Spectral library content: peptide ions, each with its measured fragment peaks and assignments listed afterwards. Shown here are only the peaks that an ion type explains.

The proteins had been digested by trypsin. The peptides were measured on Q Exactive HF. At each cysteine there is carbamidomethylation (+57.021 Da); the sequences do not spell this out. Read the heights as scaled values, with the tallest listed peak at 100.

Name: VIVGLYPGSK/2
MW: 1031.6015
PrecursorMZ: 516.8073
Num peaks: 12
157.096 2 int VG
185.164 70 a2
213.159 30 b2
234.141 2 y2
242.112 3 int PGS
270.179 5 int IVG
370.207 5 y4-H2O
388.217 100 y4
533.272 3 y5-H2O
551.280 12 y5
721.385 23 y7
820.453 29 y8
Match probability: 0.99